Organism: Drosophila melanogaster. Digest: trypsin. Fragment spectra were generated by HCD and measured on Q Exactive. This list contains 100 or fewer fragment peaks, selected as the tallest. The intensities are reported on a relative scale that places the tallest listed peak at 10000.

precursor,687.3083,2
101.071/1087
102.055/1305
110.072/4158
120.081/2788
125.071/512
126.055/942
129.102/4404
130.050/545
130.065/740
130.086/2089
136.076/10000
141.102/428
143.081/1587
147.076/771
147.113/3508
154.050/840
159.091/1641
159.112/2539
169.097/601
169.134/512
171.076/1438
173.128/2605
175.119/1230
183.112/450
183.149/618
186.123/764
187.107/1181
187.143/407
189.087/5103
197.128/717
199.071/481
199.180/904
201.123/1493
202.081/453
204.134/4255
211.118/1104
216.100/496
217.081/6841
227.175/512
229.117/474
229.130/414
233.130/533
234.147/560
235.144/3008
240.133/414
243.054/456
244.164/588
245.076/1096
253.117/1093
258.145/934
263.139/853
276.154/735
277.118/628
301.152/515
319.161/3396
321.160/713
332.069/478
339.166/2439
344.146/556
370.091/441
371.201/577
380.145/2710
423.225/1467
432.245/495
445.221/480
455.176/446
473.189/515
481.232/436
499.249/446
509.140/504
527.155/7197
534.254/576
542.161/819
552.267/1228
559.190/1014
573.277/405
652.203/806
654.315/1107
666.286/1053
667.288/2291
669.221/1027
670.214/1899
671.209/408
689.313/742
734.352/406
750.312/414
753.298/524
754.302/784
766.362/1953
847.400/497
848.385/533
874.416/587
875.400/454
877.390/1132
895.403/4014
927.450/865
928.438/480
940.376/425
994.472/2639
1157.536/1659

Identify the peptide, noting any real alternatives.
- SEYVEVDEFEK: 99%

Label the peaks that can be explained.
102.06  imm E
120.08  imm F
129.10  y1-H2O
130.09  y1-NH3
136.08  imm Y
147.11  y1
189.09  a2
199.07  b2-H2O
217.08  b2
258.15  y2-H2O
276.15  y2
344.15  internal EVD
380.15  b3
423.23  y3
473.19  internal EVDE
534.25  y4-H2O
552.27  y4
667.29  y5
689.31  b6-H2O
766.36  y6
877.39  y7-H2O
895.40  y7
994.47  y8
1157.54  y9

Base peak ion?
m/z 136.076 is labelled imm Y, which refers to the immonium ion of tyrosine.

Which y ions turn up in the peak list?
y1, y2, y3, y4, y5, y6, y7, y8 and y9.